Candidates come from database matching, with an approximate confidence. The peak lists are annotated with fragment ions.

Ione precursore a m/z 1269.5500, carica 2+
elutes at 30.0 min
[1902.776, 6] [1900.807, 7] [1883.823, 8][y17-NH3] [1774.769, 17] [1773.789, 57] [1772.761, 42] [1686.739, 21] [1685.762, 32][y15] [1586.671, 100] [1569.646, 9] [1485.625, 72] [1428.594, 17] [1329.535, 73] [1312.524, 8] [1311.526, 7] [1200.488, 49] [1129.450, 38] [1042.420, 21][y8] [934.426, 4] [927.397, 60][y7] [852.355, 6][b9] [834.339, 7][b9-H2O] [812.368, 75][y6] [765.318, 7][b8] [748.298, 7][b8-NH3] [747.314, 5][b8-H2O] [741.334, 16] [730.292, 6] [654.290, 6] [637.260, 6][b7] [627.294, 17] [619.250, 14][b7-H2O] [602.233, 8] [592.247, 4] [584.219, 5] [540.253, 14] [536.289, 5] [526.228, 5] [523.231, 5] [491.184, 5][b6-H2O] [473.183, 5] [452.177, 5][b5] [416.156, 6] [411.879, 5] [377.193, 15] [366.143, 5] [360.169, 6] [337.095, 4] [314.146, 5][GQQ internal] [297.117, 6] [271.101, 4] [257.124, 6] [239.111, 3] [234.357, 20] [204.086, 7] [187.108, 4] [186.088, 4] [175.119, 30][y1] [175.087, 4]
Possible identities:
  YGSGSGQQSVTGVTSVDDSNSYWR with an M+1 precursor - 90%
Mods: none
Explained intensity: 29%
Backbone bonds with an ion: 8 of 23
Species: Homo sapiens
Measured neutral mass: 2537.085 Da (M+1 peak)
Order taken from the database: Y1-S5, G6-Q7, V10-V16, S19-W23

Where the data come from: The specimen is from Homo sapiens. The sample: material: lung tissue; clinical group: lung squamous cell carcinoma tumor; method: label-free LC-MS/MS, Q Exactive, basic reversed-phase fractionation; fraction: bRPLC fraction 08. The digestion used trypsin. The peptide ions were fragmented by HCD.